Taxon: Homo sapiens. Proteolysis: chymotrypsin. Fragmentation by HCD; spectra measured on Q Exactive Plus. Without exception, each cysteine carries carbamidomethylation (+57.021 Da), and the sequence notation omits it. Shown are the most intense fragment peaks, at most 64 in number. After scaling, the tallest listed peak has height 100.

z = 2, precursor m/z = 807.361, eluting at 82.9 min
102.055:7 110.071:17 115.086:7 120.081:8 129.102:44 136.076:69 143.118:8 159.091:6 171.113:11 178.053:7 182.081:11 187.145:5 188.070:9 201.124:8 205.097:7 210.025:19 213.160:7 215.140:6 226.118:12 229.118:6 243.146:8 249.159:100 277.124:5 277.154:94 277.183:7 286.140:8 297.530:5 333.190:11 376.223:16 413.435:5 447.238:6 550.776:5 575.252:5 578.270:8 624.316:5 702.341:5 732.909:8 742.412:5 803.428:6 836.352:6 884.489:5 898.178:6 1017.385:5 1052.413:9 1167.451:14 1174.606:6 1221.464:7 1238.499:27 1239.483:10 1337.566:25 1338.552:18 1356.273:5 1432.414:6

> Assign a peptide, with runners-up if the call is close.
- YLVADSEEEMNKW: 99%

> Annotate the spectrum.
102.055 is Imm-E; 136.076 is Imm-Y; 143.118 is internal VA-CO; 159.091 is Imm-W; 171.113 is internal VA; 205.097 is y1+; 213.160 is internal LV; 243.146 is internal NK; 249.159 is a2+; 277.154 is b2+; 286.140 is internal VAD; 333.190 is y2+; 376.223 is b3+; 447.238 is y3+; 578.270 is y4+; 836.352 is y6+; 1167.451 is y9+; 1221.464 is y10-NH3+; 1238.499 is y10+; 1337.566 is y11+

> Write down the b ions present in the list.
b2 and b3.

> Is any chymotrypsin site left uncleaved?
The chain stayed uncut after Y1 and L2, which makes 2.